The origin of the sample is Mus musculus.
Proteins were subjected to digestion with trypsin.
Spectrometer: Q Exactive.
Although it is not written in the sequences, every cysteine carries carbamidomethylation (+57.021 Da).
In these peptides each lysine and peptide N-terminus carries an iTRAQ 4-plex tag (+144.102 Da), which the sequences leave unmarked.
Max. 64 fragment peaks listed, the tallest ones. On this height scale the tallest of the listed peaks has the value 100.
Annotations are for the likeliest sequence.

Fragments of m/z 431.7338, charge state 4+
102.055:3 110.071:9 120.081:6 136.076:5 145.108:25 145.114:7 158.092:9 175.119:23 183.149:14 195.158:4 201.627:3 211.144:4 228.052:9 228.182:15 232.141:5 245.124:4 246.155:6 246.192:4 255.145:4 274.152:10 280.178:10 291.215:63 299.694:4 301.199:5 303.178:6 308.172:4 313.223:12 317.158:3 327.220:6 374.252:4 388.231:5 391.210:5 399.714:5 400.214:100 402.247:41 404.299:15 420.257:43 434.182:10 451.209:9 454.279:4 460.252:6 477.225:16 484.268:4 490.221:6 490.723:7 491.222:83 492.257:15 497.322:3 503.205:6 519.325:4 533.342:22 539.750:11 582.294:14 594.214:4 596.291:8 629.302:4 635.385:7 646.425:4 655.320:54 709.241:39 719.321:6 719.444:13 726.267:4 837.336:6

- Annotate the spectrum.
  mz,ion
102.055,imm. E
145.108,intact tag
183.149,internal PL-28
201.627,y2-18^2
211.144,internal PL
246.155,a1
274.152,b1
291.215,y1
388.231,internal DK
402.247,y2-18
420.257,y2
434.182,b2
491.222,b5^2
533.342,y3
539.750,b6^2
594.214,b3
596.291,b7^2
646.425,y4
709.241,b4

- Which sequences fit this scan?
  ECCDKPLLEK
Confidence: 0.99

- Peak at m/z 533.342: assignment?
  The ion y3 accounts for m/z 533.342: the last 3 residues (LEK), charge 1+.

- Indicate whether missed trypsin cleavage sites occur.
  Missed sites: 0.

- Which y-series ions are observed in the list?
  y1, y2, y3 and y4.

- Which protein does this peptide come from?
  Albumin (ALB, P02769, Bos taurus), residues 300 to 309.